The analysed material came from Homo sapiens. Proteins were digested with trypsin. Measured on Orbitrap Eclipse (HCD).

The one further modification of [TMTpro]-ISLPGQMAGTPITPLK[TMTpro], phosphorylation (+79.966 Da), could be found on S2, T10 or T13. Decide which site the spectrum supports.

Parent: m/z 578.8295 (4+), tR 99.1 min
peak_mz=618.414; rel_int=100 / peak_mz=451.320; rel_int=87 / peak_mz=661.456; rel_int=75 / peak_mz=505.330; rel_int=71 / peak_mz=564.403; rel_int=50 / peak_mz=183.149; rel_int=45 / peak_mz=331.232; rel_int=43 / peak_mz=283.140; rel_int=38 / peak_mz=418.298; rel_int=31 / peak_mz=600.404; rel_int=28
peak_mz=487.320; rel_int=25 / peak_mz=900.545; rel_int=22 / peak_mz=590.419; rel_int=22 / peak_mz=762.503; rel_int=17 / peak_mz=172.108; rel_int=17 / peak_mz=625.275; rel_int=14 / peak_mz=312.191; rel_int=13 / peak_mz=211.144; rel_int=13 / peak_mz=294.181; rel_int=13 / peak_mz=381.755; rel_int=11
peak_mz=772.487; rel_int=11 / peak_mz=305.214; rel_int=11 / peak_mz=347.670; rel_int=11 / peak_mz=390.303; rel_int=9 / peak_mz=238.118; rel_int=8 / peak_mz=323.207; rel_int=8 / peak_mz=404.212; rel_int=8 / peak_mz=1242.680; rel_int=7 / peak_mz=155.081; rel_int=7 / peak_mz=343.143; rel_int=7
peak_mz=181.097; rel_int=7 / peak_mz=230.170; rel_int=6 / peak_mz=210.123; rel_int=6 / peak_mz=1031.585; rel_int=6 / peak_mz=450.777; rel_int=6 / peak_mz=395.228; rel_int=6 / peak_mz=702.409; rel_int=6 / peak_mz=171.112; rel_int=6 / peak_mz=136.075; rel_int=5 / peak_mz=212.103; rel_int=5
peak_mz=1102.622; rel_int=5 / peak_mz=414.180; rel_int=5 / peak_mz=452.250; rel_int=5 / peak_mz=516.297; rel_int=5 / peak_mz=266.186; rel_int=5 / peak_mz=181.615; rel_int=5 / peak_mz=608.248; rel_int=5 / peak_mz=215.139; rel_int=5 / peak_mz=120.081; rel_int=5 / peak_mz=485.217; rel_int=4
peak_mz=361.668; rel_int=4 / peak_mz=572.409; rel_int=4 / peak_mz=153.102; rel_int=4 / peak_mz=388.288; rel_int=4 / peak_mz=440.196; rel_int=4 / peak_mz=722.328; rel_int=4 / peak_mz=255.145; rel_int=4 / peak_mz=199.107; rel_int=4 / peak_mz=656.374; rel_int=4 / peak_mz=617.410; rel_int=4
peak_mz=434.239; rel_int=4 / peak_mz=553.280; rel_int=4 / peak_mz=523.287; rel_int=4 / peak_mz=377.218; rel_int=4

On the basis of y4^2 at 381.755 and y4 at 762.503, the site that fits is T10, not T13. T10 accounts for b2 at 505.330, b3 at 618.414 and b6 at 900.545, which S2 cannot do. The peptide is [TMTpro]-ISLPGQMAGT[Phospho]PITPLK[TMTpro], with the modification on T10.

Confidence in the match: 0.99
Interpreted peaks: 155.081: int PG, 171.112: int TP-CO, 181.097: int TP-H2O, 183.149: int LP-CO, 199.107: int TP, 211.144: int LP, 215.139: int IT, 283.140: int PGQ, 294.181: int PIT-H2O, 305.214: whole tag, 312.191: int PIT, 331.232: y3^2, 381.755: y4^2, 390.303: a1, 414.180: int PGQM, 418.298: b1, 451.320: y1, 485.217: int PGQMA, 487.320: b2-H2O, 505.330: b2, 564.403: y2, 590.419: a3, 600.404: b3-H2O, 618.414: b3, 661.456: y3, 762.503: y4, 772.487: b5, 900.545: b6, 1031.585: b7, 1102.622: b8, 1242.680: b10-H3PO4